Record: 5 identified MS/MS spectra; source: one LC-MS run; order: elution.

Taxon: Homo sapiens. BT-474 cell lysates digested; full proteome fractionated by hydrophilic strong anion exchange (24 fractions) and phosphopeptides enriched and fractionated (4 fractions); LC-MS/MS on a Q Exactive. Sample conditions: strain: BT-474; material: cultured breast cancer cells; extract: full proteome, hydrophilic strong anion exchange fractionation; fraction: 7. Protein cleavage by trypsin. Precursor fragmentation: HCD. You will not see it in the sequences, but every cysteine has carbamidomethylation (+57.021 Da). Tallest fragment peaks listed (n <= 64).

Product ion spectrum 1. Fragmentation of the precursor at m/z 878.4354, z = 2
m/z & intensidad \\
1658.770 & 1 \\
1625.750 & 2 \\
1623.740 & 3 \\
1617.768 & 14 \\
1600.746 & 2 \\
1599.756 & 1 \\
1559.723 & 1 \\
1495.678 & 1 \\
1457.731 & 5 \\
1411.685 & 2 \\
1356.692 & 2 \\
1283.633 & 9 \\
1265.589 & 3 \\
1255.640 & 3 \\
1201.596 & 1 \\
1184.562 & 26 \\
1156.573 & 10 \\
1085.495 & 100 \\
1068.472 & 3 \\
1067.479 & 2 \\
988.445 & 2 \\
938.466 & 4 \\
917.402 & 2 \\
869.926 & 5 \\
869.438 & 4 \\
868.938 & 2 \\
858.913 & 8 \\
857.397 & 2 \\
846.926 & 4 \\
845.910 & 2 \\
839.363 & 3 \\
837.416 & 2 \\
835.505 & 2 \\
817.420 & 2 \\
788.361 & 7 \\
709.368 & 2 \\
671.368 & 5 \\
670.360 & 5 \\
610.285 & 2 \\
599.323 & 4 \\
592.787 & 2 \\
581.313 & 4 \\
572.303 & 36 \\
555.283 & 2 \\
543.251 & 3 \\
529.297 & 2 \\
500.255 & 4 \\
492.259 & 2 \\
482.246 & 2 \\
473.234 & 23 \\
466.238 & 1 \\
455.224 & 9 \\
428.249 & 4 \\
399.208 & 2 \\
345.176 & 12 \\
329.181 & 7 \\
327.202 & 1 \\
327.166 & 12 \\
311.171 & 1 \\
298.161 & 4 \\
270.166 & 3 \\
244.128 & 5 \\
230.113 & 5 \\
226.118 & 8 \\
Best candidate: (+43.01)-TVTQVVPAEGQENGQR (confidence 99%)
Assignments: 788.361 y7, 917.402 y8, 988.445 y9, 1085.495 y10, 543.251 y10++, 1184.562 y11, 592.787 y11++, 1283.633 y12, 1411.685 y13, 244.128 b2, 345.176 b3, 473.234 b4, 572.303 b5, 671.368 b6, 1067.479 y10-H2O, 1068.472 y10-NH3, 226.118 b2-H2O, 327.166 b3-H2O, 455.224 b4-H2O, 1265.589 b12-NH3, 869.926 precursor-NH3++, 230.113 TQ internal, 311.171 VTQ-H2O internal, 327.202 QVV internal, 329.181 VTQ internal, 428.249 VTQV internal

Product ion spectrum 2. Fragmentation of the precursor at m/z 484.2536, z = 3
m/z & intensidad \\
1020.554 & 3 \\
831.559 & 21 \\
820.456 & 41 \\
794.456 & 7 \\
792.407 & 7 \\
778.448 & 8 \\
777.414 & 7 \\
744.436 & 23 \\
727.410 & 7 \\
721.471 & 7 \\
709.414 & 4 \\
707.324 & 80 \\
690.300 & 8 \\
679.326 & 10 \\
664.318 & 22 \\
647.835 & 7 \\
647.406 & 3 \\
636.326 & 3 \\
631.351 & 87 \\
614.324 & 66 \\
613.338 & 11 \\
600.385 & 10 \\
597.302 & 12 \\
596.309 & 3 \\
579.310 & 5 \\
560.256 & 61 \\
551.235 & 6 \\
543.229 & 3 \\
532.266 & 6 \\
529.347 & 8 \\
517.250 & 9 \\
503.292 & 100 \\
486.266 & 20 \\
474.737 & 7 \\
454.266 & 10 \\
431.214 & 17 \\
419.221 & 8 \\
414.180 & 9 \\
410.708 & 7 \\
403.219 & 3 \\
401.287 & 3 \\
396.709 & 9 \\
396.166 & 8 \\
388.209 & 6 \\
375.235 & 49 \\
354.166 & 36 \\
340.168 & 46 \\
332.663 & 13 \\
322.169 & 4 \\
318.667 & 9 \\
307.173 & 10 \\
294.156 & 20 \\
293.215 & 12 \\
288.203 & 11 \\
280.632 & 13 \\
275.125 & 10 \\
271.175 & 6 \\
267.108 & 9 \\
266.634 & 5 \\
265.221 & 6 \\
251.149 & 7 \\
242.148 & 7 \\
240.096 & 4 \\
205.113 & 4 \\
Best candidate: (+43.01)-LHHEFLQQSLR (confidence 99%)
Assignments: 288.203 y2, 375.235 y3, 503.292 y4, 631.351 y5, 744.436 y6, 1020.554 y8, 579.310 y9++, 647.835 y10++, 294.156 b2, 431.214 b3, 560.256 b4, 280.632 b4++, 707.324 b5, 354.166 b5++, 410.708 b6++, 474.737 b7++, 271.175 y2-NH3, 486.266 y4-NH3, 613.338 y5-H2O, 614.324 y5-NH3, 307.173 y5-H2O++, 727.410 y6-NH3, 403.219 a3, 532.266 a4, 679.326 a5, 242.148 LQ internal, 267.108 HE internal, 275.125 HH internal, 551.235 HHEF internal

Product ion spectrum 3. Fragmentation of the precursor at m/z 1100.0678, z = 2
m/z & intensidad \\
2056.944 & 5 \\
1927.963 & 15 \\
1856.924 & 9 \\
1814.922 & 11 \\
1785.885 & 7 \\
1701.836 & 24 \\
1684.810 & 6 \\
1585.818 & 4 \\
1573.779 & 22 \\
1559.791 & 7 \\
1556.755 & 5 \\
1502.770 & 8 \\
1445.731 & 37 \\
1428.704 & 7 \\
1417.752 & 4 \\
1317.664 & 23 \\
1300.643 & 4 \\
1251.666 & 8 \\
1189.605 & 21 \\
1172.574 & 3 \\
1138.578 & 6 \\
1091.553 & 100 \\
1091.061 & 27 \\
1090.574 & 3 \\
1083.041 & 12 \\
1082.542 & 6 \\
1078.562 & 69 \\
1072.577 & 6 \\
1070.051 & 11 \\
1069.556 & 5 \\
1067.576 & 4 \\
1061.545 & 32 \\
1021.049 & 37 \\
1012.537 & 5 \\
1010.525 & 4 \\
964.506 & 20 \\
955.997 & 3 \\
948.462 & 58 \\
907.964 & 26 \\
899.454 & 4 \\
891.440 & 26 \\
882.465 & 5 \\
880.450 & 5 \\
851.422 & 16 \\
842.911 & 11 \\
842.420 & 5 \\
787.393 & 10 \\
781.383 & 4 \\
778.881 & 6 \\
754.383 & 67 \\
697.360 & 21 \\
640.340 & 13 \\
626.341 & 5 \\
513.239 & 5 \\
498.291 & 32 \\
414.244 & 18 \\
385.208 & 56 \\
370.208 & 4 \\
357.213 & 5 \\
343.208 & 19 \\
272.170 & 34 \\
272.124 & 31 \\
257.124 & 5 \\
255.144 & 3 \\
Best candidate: (+43.01)-DILLQQQQQLGHGGPEAAPR (confidence 99%)
Assignments: 272.170 y2, 343.208 y3, 414.244 y4, 640.340 y6, 697.360 y7, 754.383 y8, 891.440 y9, 948.462 y10, 1061.545 y11, 1189.605 y12, 1317.664 y13, 1573.779 y15, 787.393 y15++, 1701.836 y16, 851.422 y16++, 1814.922 y17, 907.964 y17++, 964.506 y18++, 1021.049 y19++, 272.124 b2, 385.208 b3, 498.291 b4, 882.465 b7, 1010.525 b8, 1138.578 b9, 1251.666 b10, 1502.770 b13, 1559.791 b14, 1785.885 b16, 1856.924 b17, 1927.963 b18, 255.144 y2-NH3, 1172.574 y12-NH3, 1300.643 y13-NH3, 1556.755 y15-NH3, 778.881 y15-NH3++, 1684.810 y16-NH3, 842.420 y16-H2O++, 842.911 y16-NH3++, 899.454 y17-NH3++, 955.997 y18-NH3++, 1012.537 y19-NH3++, 357.213 a3, 1091.061 precursor-H2O++, 1091.553 precursor-NH3++, 257.124 QQ internal, 370.208 LQQ internal, 513.239 QQQQ internal

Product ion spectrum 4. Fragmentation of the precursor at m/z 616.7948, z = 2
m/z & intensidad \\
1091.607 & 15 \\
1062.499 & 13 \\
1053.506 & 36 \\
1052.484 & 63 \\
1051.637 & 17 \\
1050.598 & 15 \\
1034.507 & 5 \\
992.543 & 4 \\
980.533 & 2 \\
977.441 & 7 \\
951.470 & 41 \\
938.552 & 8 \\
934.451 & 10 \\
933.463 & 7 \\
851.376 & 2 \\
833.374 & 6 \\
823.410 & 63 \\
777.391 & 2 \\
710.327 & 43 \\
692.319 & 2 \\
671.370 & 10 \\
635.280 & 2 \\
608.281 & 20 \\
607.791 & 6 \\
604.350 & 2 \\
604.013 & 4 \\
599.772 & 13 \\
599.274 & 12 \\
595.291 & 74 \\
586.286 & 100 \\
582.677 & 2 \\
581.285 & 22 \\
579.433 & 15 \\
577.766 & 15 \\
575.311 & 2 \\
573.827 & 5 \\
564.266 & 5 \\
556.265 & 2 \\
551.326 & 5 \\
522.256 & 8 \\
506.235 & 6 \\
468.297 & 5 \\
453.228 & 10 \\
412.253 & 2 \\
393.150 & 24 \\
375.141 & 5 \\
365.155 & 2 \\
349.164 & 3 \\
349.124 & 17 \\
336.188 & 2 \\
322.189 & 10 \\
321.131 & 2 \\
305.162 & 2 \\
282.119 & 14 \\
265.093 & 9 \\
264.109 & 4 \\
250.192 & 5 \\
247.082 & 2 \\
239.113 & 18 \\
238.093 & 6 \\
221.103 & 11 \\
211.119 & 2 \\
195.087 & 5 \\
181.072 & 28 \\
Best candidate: (+43.01)-HTQLEQMFR (confidence 99%)
Assignments: 322.189 y2, 453.228 y3, 581.285 y4, 710.327 y5, 823.410 y6, 951.470 y7, 181.072 b1, 282.119 b2, 305.162 y2-NH3, 692.319 y5-H2O, 933.463 y7-H2O, 934.451 y7-NH3, 1034.507 y8-H2O, 264.109 b2-H2O, 393.150 b3-NH3, 506.235 b4-NH3, 635.280 b5-NH3, 607.791 precursor-H2O++, 608.281 precursor-NH3++

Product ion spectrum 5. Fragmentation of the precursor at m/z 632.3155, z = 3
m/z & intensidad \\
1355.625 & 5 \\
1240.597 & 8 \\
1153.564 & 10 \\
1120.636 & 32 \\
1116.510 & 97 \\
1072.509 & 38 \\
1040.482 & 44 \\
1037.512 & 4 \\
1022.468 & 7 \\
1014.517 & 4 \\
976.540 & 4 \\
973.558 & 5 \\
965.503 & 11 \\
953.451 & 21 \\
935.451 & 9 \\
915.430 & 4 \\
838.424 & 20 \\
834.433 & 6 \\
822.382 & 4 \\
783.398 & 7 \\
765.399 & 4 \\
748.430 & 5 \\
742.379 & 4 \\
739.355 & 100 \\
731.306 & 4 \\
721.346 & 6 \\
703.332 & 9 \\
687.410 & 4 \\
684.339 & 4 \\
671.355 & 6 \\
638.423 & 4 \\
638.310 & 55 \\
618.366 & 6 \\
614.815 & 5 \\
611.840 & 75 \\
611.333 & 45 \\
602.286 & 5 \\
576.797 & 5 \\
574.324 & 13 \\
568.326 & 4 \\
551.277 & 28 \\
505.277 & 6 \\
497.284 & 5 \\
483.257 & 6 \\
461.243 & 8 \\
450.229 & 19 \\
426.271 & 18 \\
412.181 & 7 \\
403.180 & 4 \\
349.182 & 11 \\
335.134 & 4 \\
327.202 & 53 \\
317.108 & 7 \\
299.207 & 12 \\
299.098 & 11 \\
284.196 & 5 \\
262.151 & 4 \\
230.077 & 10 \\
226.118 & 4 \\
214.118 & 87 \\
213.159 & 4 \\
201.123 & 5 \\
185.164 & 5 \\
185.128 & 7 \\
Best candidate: (+43.01)-VALVNDSLSDVTSTTSSR (confidence 99%)
Assignments: 262.151 y2, 349.182 y3, 450.229 y4, 551.277 y5, 638.310 y6, 739.355 y7, 838.424 y8, 953.451 y9, 1040.482 y10, 1153.564 y11, 1240.597 y12, 1355.625 y13, 214.118 b2, 327.202 b3, 426.271 b4, 721.346 y7-H2O, 1022.468 y10-H2O, 299.207 a3, 185.128 AL internal, 185.164 LV-CO internal, 201.123 SL internal, 213.159 LV internal, 230.077 ND internal, 284.196 ALV internal, 299.098 NDS-H2O internal, 317.108 NDS internal, 403.180 DSLS internal